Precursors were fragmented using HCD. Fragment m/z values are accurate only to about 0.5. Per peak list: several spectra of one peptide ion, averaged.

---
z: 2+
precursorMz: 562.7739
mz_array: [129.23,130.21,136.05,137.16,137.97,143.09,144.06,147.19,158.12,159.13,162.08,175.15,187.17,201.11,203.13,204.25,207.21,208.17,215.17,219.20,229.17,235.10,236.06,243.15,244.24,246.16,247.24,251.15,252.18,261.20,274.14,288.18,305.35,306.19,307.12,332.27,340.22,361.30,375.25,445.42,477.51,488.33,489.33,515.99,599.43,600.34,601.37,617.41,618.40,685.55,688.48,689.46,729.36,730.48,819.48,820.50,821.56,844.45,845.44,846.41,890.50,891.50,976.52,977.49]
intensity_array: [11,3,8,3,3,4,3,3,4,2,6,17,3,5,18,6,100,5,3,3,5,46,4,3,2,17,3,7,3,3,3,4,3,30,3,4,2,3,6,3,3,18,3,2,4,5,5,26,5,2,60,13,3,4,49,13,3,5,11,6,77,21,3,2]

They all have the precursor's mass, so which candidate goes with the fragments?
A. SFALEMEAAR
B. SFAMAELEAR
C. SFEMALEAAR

B

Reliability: firm
Explained peaks: 175.15 y(1); 246.16 y(2); 375.25 y(3); 488.33 y(4); 617.41 y(5); 688.48 y(6); 819.48 y(7); 890.50 y(8); 235.10 b(2); 306.19 b(3); 158.12 y(1)-NH3; 229.17 y(2)-NH3; 599.43 y(5)-H2O; 600.34 y(5)-NH3; 288.18 b(3)-H2O; 207.21 a(2); 489.33 y(4) 13C; 618.40 y(5) 13C; 689.46 y(6) 13C; 820.50 y(7) 13C; 891.50 y(8) 13C